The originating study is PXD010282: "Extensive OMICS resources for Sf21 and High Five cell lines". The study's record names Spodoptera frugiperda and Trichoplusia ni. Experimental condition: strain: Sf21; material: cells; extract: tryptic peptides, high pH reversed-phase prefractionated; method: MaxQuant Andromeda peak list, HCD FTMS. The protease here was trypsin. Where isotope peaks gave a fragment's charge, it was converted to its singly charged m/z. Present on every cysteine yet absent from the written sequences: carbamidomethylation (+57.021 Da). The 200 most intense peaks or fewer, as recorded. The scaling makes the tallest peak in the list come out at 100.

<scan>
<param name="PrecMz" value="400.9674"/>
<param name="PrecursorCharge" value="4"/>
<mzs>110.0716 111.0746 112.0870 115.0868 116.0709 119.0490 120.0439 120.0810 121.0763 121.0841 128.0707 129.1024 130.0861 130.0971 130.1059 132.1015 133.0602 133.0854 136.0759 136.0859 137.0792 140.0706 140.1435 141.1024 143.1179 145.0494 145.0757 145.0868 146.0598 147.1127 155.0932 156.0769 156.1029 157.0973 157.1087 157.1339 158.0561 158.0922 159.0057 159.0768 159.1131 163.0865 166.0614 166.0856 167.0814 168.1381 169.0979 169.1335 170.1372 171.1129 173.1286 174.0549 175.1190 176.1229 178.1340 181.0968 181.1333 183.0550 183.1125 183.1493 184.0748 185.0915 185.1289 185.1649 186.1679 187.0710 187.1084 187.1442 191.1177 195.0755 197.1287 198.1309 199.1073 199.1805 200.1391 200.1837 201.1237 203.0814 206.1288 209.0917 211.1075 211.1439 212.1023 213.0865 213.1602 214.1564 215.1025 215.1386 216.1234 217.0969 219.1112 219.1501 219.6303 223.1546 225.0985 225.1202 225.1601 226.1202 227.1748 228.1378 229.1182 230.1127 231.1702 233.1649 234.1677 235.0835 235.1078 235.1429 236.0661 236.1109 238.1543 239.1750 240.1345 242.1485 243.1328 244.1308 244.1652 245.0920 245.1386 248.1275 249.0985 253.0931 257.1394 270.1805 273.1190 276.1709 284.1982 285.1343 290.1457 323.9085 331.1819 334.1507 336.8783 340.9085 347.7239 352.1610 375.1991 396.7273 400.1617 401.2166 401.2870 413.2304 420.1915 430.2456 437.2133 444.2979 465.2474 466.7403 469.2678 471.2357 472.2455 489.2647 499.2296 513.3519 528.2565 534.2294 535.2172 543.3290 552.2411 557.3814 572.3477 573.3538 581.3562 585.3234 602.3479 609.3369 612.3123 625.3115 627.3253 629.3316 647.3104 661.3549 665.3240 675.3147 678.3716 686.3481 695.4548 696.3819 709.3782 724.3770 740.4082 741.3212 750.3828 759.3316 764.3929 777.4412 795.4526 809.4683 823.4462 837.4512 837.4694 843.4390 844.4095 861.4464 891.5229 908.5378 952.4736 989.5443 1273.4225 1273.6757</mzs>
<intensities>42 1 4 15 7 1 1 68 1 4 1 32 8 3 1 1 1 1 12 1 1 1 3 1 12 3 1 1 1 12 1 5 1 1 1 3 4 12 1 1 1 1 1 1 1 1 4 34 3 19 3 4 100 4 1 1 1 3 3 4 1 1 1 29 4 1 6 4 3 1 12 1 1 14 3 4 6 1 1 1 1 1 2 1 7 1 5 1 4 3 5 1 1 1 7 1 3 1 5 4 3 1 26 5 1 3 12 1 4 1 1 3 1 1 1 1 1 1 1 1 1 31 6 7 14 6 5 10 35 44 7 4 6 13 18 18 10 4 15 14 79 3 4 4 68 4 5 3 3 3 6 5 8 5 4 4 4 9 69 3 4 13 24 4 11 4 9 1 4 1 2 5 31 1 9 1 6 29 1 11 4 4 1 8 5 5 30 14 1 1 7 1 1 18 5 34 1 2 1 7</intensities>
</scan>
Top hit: LVDHFKPVLDFDR 0.99
Elemental formula: C75H113N19O20; Precursor error: -0.3 ppm; Share of listed intensity explained: 49%; Backbone bonds with an ion: 11 of 12; Cleavage: one end was not made by the enzyme; Order not shown by the fragments: L1-V2
Fragment matches:
  175.1190 y1
  552.2411 y4
  437.2133 y3
  120.0810 immonium F
  110.0716 immonium H
  290.1457 y2
  169.1335 PV-CO internal
  253.0931 DH internal
  665.3240 y5
  185.1649 a2
  352.1610 VDH internal
  861.4464 y7
  400.1617 DHF internal
  273.1190 y2-NH3
  809.4683 a7
  197.1287 PV internal
  158.0922 y1-NH3
  285.1343 HF internal
  612.3123 b5
  499.2296 VDHF internal
  837.4694 b7
  225.0985 DH-CO internal
  213.1602 b2
  1273.6757 y10
  201.1237 LD-CO internal
  276.1709 FK internal
  187.1084 VD-CO internal
  257.1394 HF-CO internal
  764.3929 y6
  465.2474 b4
  219.1112 y3²⁺
  215.1025 VD internal
  176.1229 y1 M+1
  534.2294 y4-H2O
  535.2172 y4-NH3
  186.1679 a2 M+1
  528.2565 DHFK internal
  121.0841 immonium F M+1
  112.0870 immonium R-NH3
  740.4082 b6
  420.1915 y3-NH3
  413.2304 HFK internal
  229.1182 LD internal
  170.1372 PV-CO internal M+1
  647.3104 y5-H2O
  989.5443 y8
  111.0746 immonium H M+1
  843.4390 y7-H2O
  157.1087 y1-H2O
  844.4095 y7-NH3
  198.1309 PV internal M+1